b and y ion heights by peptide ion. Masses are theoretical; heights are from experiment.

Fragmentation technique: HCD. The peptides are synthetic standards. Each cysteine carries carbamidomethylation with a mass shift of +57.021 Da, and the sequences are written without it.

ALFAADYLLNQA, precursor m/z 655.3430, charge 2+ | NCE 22
185.1284:809 (b2)
218.1135:639 (y2)
332.1565:999 (y3)
332.1969:769 (b3)
403.2340:649 (b4)
445.2405:509 (y4)
474.2711:539 (b5)
558.3246:340 (y5)
589.2980:390 (b6)
721.3879:210 (y6)
752.3614:500 (b7)
836.4149:160 (y7)
865.4454:939 (b8)
907.4520:220 (y8)
978.5295:679 (b9)
1092.5724:170 (b10)
1125.5575:150 (y10)
1220.6310:20 (b11)

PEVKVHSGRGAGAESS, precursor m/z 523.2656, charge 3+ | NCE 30
106.0499:240 (y1)
193.0819:340 (y2)
227.1026:160 (b2)
326.1711:80 (b3)
345.7003:60 (b6^2+)
389.2163:20 (b7^2+)
454.2660:40 (b4)
508.2312:30 (y11^2+)
553.3344:50 (b5)
559.8069:30 (b11^2+)
588.3176:40 (b12^2+)
621.8129:30 (y13^2+)
623.8362:240 (b13^2+)
671.3471:160 (y14^2+)
688.3575:999 (b14^2+)
690.3933:20 (b6)
731.8735:280 (b15^2+)
735.8684:120 (y15^2+)
791.3642:20 (y9)
878.3962:50 (y10)
1015.4551:20 (y11)
1114.5236:10 (y12)

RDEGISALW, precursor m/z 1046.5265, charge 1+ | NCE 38
205.0972:257 (y1)
272.1353:999 (b2)
318.1812:200 (y2)
401.1779:799 (b3)
458.1994:314 (b4)
571.2834:128 (b5)
658.3155:185 (b6)
729.3526:471 (b7)
842.4366:514 (b8)

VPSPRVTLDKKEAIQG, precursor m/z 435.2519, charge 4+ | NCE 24
197.1284:40 (b2)
204.0979:50 (y2)
387.2294:20 (y7^2+)
474.6086:20 (b13^3+)
483.2744:20 (b9^2+)
485.6157:30 (y13^3+)
512.3032:70 (b14^3+)
514.6264:90 (y14^3+)
546.9773:999 (y15^3+)
547.3218:789 (b10^2+)
554.9894:20 (b15^3+)
727.9199:30 (y13^2+)
771.4359:10 (y14^2+)